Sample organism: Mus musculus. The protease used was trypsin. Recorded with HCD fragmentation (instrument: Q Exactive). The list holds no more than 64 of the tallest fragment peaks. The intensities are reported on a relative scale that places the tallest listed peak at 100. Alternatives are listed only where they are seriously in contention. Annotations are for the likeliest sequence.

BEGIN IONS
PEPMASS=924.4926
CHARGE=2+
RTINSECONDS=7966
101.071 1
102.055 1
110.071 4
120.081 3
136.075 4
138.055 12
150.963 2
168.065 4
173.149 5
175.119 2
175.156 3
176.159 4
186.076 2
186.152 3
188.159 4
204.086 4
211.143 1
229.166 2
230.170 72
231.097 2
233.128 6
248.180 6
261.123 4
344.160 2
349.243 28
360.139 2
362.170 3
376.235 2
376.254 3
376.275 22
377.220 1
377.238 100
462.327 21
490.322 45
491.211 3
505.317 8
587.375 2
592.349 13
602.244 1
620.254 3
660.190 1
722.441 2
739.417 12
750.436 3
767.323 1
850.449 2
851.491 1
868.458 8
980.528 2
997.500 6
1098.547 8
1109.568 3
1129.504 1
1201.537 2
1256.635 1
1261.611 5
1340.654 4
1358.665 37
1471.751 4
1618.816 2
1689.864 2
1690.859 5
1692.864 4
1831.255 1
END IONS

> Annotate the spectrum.
376.275 is y1 +K(+229.16), 505.317 is y2 +E, 592.349 is y3 +S, 739.417 is y4 +F, 868.458 is y5 +E, 997.500 is y6 +E, 1098.547 is y7 +T, 1261.611 is y8 +Y, 1358.665 is y9 +P, 1471.751 is y10 +I, 377.238 is b1 +(+229.16)-F, 490.322 is b2 +I, 587.375 is b3 +P, 750.436 is b4 +Y, 851.491 is b5 +T, 980.528 is b6 +E, 1109.568 is b7 +E, 1256.635 is b8 +F, 850.449 is y5-H2O, 1340.654 is y9-H2O, 349.243 is a1, 462.327 is a2, 722.441 is a4, 211.143 is internal-IP, 231.097 is internal-TE, 233.128 is internal-PY-CO, 261.123 is internal-PY, 344.160 is internal-PYT-H2O, 360.139 is internal-TEE, 362.170 is internal-PYT, 491.211 is internal-PYTE, 620.254 is internal-PYTEE, 767.323 is internal-PYTEEF, 102.055 is imm(E), 120.081 is imm(F), 136.075 is imm(Y), 230.170 is cleaved tag

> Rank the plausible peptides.
(+229.16)-FIPYTEEFSEK(+229.16) [99%]

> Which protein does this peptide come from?
SEC23-interacting protein (Sec23ip, Q6NZC7), residues 351 to 361.

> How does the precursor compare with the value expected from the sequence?
The computed m/z is 924.4952; the error is therefore -2.8 ppm.

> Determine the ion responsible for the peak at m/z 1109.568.
m/z 1109.568: b7, the first 7 residues (FIPYTEE), charge 1+.

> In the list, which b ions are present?
b1, b2, b3, b4, b5, b6, b7 and b8.